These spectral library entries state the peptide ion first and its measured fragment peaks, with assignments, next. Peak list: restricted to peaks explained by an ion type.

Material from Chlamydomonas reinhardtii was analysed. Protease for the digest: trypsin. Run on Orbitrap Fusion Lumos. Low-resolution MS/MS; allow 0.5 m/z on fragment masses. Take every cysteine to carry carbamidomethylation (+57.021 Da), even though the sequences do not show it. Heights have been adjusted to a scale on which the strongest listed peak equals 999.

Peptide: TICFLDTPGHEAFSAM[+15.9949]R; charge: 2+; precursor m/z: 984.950
175.12 240 y1
187.15 999 a2
215.14 466 b2
357.18 119 b3-18
375.18 918 b3
393.16 196 y3
504.21 154 b4-18
627.37 132 y5
698.40 146 y6
827.37 236 y7
964.37 127 y8
1118.61 634 y10
1119.65 203 y10 13C
1219.63 166 y11
1334.72 209 y12
Confidence: 0.99

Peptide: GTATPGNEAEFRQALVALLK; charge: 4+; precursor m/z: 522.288
159.09 487 b2
212.11 871 b3-18
242.14 274 y2-18
260.20 871 y2
331.12 434 b4
373.27 327 y3
444.35 973 y4
467.15 236 b6-18
543.29 999 y5
544.42 366 y5 13C
579.87 963 y10(2+)
635.37 289 y11-18(2+)
644.39 973 y11(2+)
679.91 615 y12(2+)
710.21 276 b8-18
744.82 258 y13(2+)
801.35 237 y14(2+)
829.93 631 y15(2+)
878.48 404 y16(2+)
Confidence: 0.99

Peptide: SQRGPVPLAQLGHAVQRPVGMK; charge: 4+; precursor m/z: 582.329
263.66 199 b5(2+)
313.18 196 b6(2+)
361.68 396 b7(2+)
429.27 127 b4
561.79 193 y10(2+)
574.29 170 b11(2+)
590.38 374 y11(2+)
608.42 124 b6-17
625.36 999 b6
626.36 328 b6 13C
646.89 295 y12(2+)
711.39 171 y13(2+)
746.45 744 y14(2+)
803.03 201 y15(2+)
815.54 164 y7
851.50 196 y16(2+)
906.54 209 b9
914.61 243 y8
985.59 252 y9
986.62 121 y9 13C
1034.65 124 b10
1179.73 166 y11
1180.74 153 y11 13C
Confidence: 0.99